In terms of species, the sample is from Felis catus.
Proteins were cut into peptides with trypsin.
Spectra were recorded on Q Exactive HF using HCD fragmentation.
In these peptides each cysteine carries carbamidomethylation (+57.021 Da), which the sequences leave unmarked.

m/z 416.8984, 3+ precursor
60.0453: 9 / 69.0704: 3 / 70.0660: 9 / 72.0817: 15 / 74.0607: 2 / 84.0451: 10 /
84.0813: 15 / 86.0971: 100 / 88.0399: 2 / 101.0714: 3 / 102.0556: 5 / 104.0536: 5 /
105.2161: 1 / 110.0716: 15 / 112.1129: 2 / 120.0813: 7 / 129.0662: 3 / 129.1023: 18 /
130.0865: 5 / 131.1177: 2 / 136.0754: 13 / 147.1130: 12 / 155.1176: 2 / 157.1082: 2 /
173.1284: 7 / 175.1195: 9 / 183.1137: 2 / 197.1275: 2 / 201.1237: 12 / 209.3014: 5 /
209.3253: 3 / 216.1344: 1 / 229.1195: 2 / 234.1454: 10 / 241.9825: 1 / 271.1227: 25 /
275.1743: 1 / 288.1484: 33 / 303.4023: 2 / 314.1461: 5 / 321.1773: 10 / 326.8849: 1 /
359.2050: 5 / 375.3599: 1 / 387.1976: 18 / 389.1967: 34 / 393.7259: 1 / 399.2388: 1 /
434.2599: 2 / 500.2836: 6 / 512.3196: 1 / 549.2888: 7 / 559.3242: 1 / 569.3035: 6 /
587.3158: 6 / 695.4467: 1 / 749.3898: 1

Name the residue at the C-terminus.
Lysine (K).

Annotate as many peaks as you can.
{"y1": 147.11, "y1^2": 74.06, "y2": 234.15, "y3": 321.18, "y4": 434.26, "y5": 549.29, "b3": 387.20, "b4": 500.28, "b5": 587.32, "y1-18": 129.10, "y1-17": 130.09, "y2-18": 216.13, "b5-18": 569.30, "a3": 359.21, "a5": 559.32, "S immonium": 60.05, "E-18 immonium": 84.05, "K-17 immonium": 84.08, "L/I immonium": 86.10, "D immonium": 88.04, "E immonium": 102.06}

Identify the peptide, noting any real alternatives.
RTEISIDISSK 99%

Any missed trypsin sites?
1 missed, following R1.

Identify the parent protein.
Septin-type G domain-containing protein (SEPTIN9, A0ABI8A1R4), residues 175 to 185.